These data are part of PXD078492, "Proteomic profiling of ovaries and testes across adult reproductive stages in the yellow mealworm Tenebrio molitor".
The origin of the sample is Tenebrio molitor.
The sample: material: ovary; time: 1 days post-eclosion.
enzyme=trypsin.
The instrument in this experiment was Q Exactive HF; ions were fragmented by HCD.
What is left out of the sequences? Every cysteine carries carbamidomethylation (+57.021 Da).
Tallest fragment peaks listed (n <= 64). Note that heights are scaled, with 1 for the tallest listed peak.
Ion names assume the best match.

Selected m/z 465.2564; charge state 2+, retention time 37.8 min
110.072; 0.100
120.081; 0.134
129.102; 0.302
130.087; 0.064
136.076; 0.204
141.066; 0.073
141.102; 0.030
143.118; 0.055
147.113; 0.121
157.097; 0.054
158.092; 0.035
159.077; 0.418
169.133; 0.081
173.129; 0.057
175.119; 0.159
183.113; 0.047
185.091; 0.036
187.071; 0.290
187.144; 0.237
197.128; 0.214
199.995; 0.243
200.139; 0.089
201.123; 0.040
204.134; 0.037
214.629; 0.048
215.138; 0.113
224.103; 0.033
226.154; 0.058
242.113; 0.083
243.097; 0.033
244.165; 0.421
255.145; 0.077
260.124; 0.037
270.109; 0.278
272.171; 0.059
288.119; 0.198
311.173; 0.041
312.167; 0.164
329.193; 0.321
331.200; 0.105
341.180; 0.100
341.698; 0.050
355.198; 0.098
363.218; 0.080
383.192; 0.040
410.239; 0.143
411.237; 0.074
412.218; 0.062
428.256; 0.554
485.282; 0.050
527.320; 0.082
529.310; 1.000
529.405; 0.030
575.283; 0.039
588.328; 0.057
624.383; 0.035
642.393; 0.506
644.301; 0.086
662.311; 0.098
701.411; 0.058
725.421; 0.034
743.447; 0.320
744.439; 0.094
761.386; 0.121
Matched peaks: 175.119 is y1 +R, 272.171 is y2 +P, 329.193 is y3 +G, 529.310 is y5 +TV, 642.393 is y6 +L, 743.447 is y7 +T, 187.071 is b2 +DA, 288.119 is b3 +T, 158.092 is y1-NH3, 255.145 is y2-NH3, 312.167 is y3-NH3, 411.237 is y4-NH3, 624.383 is y6-H2O, 363.218 is y7-H2O^2, 270.109 is b3-H2O, 383.192 is b4-H2O, 159.077 is a2, 260.124 is a3, 129.102 is int VG-CO, 157.097 is int VG, 173.129 is int TV-CO, 183.113 is int TV-H2O, 187.144 is int TL-CO, 197.128 is int TL-H2O, 201.123 is int TV, 215.138 is int TL, 355.198 is int TVGP
Proposed peptide: DATLTVGPR (0.99)
Modified residues: none; Molecular formula: C39H68N12O14; Theoretical neutral mass: 928.4978 Da; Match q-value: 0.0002; Protein match: Catalase core domain-containing protein (GEV33_012579, A0A8J6H8U8); Residues: 35-43; Neutral mass: 928.498 Da